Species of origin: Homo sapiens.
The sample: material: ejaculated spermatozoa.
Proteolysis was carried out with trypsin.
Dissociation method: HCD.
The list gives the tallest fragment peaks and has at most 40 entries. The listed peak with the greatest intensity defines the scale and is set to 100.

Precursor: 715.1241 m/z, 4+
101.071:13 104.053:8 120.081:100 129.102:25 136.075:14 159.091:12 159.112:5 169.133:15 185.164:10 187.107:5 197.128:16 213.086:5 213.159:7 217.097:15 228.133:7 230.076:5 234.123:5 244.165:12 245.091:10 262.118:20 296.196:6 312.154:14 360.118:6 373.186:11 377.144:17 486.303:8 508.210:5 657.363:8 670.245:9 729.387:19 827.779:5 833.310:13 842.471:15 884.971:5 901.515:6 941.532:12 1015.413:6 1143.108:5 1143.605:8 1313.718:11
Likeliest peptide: FNDPVVQADMKLWPFQVINEGGKPK (90%)
Modified residues: none
Calculated mass: 2856.4633 Da
Precursor mass error: +1.4 ppm
Matched intensity: 83%
Backbone bonds with an ion: 9 of 24
Residues whose order the peaks leave open: F1-N2, P4-V5, V6-W13, P14-Q16, N19-E20, G21-K23, P24-K25
Identified fragments: 101.071 imm Q, 104.053 imm M, 120.081 imm F, 129.102 y1-H2O+, 159.091 imm W, 169.133 internal PV-CO, 185.164 internal VI-CO, 197.128 internal PV, 213.086 internal DP, 213.159 internal VI, 228.133 internal VQ, 230.076 internal ND, 234.123 a2+, 244.165 y2+, 245.091 b2-NH3+, 262.118 b2+, 296.196 internal PVV, 312.154 internal DPV, 360.118 b3-NH3+, 373.186 internal PFQ, 377.144 b3+, 486.303 y5+, 657.363 y12++, 729.387 y7+, 827.779 y22+++, 842.471 y8+, 941.532 y9+, 1143.108 y20++, 1143.605 y20++ M+1, 1313.718 y12+